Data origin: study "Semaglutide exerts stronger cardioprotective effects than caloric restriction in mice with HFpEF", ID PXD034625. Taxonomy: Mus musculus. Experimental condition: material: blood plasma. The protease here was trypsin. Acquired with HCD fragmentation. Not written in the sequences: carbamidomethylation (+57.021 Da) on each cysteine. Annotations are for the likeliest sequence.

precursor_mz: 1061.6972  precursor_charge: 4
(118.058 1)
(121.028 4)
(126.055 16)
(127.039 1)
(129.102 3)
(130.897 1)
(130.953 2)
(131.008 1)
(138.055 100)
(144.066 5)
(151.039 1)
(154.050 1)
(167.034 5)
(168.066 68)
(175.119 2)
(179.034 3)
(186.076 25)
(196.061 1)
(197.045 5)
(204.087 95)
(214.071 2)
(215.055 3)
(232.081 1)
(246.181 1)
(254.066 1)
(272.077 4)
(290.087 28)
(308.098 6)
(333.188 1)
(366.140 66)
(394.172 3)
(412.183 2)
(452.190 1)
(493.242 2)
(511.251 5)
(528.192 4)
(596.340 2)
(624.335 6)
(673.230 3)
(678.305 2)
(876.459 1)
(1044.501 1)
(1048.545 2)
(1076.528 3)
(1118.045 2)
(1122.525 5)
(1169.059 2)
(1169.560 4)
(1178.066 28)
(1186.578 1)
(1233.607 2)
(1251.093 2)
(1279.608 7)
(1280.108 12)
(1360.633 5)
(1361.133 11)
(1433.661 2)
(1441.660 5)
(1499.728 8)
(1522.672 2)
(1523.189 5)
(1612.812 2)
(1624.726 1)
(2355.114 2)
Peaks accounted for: none
ID: no peptide assigned
Precursor neutral mass: 4242.760 Da